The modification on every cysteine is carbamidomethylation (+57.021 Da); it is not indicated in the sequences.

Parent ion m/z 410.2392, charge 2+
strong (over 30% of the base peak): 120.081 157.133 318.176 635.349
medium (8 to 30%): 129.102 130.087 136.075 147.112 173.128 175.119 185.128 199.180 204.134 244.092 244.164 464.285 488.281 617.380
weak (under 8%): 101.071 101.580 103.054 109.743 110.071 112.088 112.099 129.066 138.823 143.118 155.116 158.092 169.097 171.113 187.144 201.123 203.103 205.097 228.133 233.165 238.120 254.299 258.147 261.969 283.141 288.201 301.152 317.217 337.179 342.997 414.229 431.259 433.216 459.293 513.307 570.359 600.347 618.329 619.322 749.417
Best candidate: AIFGINGK
Probability correct: 0.99
Modified residues: none
Chemical formula: C38H62N10O10
Calculated mass: 818.4650 Da
Error: -1.5 ppm
Cleavages seen: 6 of 7
Ion assignments: immonium F (120.081) | y1-H2O (129.102) | y1-NH3 (130.087) | internal GI-CO (143.118) | y1 (147.112) | a2 (157.133) | internal GI (171.113) | b2 (185.128) | y2 (204.134) | internal FG (205.097) | internal IN (228.133) | y3-NH3 (301.152) | y3 (318.176) | y4-NH3 (414.229) | y4 (431.259) | y5 (488.281) | y6-NH3 (618.329) | y6 (635.349)

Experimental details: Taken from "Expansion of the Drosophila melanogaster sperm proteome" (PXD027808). Species: Drosophila melanogaster. Proteomic analysis of sperm isolated from seminal vesicles of Drosophila melanogaster males to expand the sperm proteome. Sperm came from 7-day-old virgin and mated males, about 300 males pooled per replicate, with two biological replicates per condition planned. The sample: strain: w1118; material: sperm from seminal vesicles; time: 7 days old; medium: cornmeal medium. Digestion: trypsin. Mass spectrometer: Q Exactive.